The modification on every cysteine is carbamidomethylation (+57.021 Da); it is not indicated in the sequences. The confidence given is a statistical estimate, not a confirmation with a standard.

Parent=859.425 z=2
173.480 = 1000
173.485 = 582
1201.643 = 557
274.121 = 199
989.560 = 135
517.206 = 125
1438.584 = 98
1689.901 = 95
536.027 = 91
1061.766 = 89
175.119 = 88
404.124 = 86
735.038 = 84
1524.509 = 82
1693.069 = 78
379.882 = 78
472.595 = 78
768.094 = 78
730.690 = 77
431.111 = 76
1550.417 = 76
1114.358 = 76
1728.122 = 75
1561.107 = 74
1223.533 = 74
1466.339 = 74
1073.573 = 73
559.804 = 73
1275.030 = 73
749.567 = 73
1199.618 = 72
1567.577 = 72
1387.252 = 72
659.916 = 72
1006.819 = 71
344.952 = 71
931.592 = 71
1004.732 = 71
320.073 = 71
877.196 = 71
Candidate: ICAGDPDLDTTSLALR, 85%
Modifications: only the fixed ones
Theoretical neutral mass: 1716.8352 Da
Explained intensity: 23%
Protein: Uncharacterized protein (CHLRE_12g528700v5, A0A2K3D4M6)
Location: 54-69
Protein's organism: Chlamydomonas reinhardtii
Cleavage: one end was not made by the enzyme
Order not fixed by the main ion series: I1-C2, A3-D5, P6-D7, L8-L15
Matched peaks:
173.480 = 1000 [none]
173.485 = 582 [none]
1201.643 = 557 [y11]
274.121 = 199 [b2]
989.560 = 135 [y9]
517.206 = 125 [b5]
1438.584 = 98 [none]
1689.901 = 95 [none]
536.027 = 91 [none]
1061.766 = 89 [none]
175.119 = 88 [y1]
404.124 = 86 [internal CAGD]
735.038 = 84 [none]
1524.509 = 82 [none]
1693.069 = 78 [none]
379.882 = 78 [none]
472.595 = 78 [none]
768.094 = 78 [none]
730.690 = 77 [none]
431.111 = 76 [none]
1550.417 = 76 [none]
1114.358 = 76 [none]
1728.122 = 75 [none]
1561.107 = 74 [none]
1223.533 = 74 [none]
1466.339 = 74 [none]
1073.573 = 73 [none]
559.804 = 73 [none]
1275.030 = 73 [none]
749.567 = 73 [none]
1199.618 = 72 [none]
1567.577 = 72 [none]
1387.252 = 72 [none]
659.916 = 72 [none]
1006.819 = 71 [none]
344.952 = 71 [none]
931.592 = 71 [none]
1004.732 = 71 [none]
320.073 = 71 [none]
877.196 = 71 [none]

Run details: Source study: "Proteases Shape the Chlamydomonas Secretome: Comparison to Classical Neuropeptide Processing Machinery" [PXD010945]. Taxonomy: Chlamydomonas reinhardtii. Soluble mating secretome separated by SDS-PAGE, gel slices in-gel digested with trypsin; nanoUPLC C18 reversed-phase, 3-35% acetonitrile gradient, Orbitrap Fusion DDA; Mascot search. Recorded for this sample: material: soluble secretome of mating gametes; extract: SDS-PAGE gel slice, tryptic digest. Protein cleavage by trypsin. Spectra were acquired by HCD fragmentation; the instrument was Orbitrap Fusion.